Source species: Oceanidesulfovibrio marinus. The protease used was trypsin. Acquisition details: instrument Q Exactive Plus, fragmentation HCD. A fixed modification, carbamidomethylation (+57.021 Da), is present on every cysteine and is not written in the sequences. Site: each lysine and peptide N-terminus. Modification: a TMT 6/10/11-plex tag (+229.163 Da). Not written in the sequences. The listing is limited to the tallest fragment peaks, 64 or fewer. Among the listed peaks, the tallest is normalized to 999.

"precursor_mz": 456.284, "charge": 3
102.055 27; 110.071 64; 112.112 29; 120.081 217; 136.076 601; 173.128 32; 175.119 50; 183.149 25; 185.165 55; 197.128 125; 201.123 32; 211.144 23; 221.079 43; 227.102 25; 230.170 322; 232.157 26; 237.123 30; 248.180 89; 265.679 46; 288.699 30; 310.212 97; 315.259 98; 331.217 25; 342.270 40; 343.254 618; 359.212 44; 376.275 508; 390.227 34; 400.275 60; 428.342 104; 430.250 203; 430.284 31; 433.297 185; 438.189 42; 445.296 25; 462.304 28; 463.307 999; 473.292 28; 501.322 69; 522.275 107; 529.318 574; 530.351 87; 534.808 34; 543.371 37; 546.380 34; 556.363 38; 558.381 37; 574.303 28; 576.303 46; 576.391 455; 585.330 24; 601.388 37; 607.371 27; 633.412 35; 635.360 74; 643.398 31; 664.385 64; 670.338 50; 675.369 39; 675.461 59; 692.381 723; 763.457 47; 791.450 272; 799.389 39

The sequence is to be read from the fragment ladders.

Precursor (3+) at m/z 456.284: neutral mass 1365.830 Da.

y fragments, read from the C-terminus, starting with one water and one proton (19.018):
y1 376.275: +357.257 = K(+229.16)
y2 463.307: +87.032 = S
y3 576.391: +113.084 = L/I
y4 675.461: +99.070 = V
Mass difference, last y ion to MH+: 691.38 = an unresolved gap

b fragments, read from the N-terminus, starting with one proton (1.007):
b2 430.250: +429.243 = maybe A + E, after taking off the terminal +229.16; order not shown
b3 529.318: +99.068 = V
b4 692.381: +163.063 = Y
b5 791.450: +99.069 = V
From the last b ion to the whole peptide (MH+, less water): 557.38 = an unresolved gap

The steps fix {429.243}VYVLSK, where a mass stands for residues that they leave open. L = Leu or Ile.

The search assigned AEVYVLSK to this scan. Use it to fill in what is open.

429.243 Da is [+229.1629]-AE, whose residues add up to 429.243.
Peptide mass: 1365.827 Da (calculated).

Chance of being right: 0.98
Interpreted peaks:
102.055 → E immonium
136.076 → Y immonium
173.128 → int. LS-CO
201.123 → int. LS
230.170 → tag ion
232.157 → y2^2
288.699 → y3^2
376.275 → y1
430.250 → b2
445.296 → y2-H2O
463.307 → y2
501.322 → a3
529.318 → b3
558.381 → y3-H2O
576.391 → y3
664.385 → a4
675.461 → y4
692.381 → b4
763.457 → a5
791.450 → b5